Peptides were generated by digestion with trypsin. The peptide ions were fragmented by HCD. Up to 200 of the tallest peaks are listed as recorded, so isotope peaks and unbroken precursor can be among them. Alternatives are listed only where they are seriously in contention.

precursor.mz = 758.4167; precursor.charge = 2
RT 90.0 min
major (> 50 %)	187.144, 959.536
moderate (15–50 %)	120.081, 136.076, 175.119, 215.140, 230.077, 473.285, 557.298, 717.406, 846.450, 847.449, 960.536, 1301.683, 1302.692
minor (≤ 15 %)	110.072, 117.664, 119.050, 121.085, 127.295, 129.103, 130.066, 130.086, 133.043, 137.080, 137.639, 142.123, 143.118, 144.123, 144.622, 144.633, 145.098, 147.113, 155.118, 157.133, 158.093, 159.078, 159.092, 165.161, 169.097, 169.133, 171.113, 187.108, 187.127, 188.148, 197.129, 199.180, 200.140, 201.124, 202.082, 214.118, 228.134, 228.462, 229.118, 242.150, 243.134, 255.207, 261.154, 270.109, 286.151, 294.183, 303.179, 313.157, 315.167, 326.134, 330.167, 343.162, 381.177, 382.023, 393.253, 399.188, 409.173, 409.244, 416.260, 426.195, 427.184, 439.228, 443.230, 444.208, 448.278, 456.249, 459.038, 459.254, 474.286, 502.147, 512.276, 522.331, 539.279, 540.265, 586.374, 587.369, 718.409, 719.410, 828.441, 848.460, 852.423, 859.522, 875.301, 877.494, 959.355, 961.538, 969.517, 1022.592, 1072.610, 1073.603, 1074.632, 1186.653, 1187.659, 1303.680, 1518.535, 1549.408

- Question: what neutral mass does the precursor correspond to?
  The value is 1514.819 Da, the product of (m/z − 1.00728) and 2.

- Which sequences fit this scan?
  TIDNLLEMLGLQR [almost certain, 99%]

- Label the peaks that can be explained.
  y1 175.119; y2 303.179; y3 416.260; y4 473.285; y5 586.374; y6 717.406; y7 846.450; y8 959.536; y9 1072.610; y10 1186.653; y11 1301.683; b2 215.140; b3 330.167; b4 444.208; b5 557.298; y1-17 158.093; y2-17 286.151; y4-17 456.249; y7-18 828.441; b2-18 197.129; b4-18 426.195; b4-17 427.184; b5-18 539.279; b5-17 540.265; a2 187.144; internal LG-28 143.118; internal LG 171.113; internal NL-28 200.140; internal ID-28 201.124; internal DN-28 202.082; internal NL 228.134; internal ID 229.118; internal DN 230.077; internal LQ 242.150; internal LE 243.134; internal IDN 343.162; a2 13C 188.148; y4 13C 474.286; y6 13C 718.409; y6 13C2 719.410; y7 13C 847.449; y8 13C 960.536; y8 13C2 961.538; y10 13C 1187.659; y11 13C 1302.692

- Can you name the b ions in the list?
  b2, b3, b4 and b5.

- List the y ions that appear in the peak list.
  y1, y2, y3, y4, y5, y6, y7, y8, y9, y10 and y11.